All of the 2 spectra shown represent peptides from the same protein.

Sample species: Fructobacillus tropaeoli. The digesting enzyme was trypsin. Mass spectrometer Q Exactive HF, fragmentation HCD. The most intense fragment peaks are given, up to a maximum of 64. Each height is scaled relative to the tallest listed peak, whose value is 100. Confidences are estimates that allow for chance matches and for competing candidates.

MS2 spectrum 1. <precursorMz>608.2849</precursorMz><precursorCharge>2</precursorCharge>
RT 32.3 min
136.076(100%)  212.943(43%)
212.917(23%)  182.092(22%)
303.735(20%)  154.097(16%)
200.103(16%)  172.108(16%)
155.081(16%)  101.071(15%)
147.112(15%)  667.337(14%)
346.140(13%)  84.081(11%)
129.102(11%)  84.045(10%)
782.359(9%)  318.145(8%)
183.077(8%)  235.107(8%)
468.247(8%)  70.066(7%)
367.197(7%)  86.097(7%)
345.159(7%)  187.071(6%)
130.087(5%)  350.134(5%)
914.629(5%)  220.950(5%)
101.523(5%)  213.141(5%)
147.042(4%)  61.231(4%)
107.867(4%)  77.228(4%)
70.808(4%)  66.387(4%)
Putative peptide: QAYADAQTGYK
Confidence in the match: very strong, 99%
Competing matches: n/a
Fragment annotation:
Imm-Q-NH3	84.05
Imm-K-NH3	84.08
a1	101.07
y1-H2O	129.10
y1-NH3	130.09
Imm-Y	136.08
y1	147.11
a2	172.11
b2-H2O	182.09
b2-NH3	183.08
int AD	187.07
b2	200.10
int AY	235.11
b3-H2O	345.16
b3-NH3	346.14
int YAD	350.13
y3	367.20
y4	468.25
y6	667.34
y7	782.36

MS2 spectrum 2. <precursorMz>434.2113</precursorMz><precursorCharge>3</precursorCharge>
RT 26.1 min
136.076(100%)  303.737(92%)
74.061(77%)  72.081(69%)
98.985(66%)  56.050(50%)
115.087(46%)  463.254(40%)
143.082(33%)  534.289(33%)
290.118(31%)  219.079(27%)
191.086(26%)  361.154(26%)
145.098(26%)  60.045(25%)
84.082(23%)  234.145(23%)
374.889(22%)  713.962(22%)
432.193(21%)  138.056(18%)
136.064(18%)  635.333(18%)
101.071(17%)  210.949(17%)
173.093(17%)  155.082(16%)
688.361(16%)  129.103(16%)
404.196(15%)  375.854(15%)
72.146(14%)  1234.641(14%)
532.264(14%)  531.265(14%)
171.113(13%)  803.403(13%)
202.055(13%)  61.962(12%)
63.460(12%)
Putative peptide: AAM(+15.99)AAYATATQSK
Confidence in the match: very strong, 99%
Competing matches: n/a
Fragment annotation:
Imm-S	60.05
y1++	74.06
Imm-K-NH3	84.08
Imm-Q	101.07
a2	115.09
y1-H2O	129.10
Imm-Y	136.08
b2	143.08
y3-NH3++	173.09
int AM(+15.99)-CO	191.09
int AM(+15.99)	219.08
y2	234.15
b3	290.12
b4	361.15
a5	404.20
b5	432.19
y4	463.25
y5	534.29
y6	635.33
y7-H2O	688.36

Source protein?
Gram-positive cocci surface proteins LPxTG domain-containing protein (R53137_KAKDMLNK_01483, A0ABM9N162).